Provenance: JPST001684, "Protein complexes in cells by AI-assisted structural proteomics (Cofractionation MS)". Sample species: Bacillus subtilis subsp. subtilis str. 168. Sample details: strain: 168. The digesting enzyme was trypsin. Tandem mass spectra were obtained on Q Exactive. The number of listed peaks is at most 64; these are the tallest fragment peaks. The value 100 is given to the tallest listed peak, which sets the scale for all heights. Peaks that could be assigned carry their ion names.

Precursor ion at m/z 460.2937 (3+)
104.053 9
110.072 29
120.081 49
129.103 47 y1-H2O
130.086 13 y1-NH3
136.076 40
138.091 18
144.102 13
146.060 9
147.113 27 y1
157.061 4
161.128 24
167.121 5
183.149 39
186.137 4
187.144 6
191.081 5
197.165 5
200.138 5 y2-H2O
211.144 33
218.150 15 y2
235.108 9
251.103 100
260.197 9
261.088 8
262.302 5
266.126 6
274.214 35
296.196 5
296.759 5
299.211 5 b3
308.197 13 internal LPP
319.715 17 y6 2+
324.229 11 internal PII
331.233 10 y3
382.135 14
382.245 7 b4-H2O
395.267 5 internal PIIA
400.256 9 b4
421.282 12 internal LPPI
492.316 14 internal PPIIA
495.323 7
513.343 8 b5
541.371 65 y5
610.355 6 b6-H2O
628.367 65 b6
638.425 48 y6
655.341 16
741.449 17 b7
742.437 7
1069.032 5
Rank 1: KGITLDLPPIIAK
Chance of being right: 0.99
Molecular formula: C65H115N15O17 | Mass error: -0.2 ppm | Matched intensity: 44% | Bonds covered: 9 of 12 | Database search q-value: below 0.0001 | Taxon: Bacillus subtilis | Neutral mass: 1377.859 Da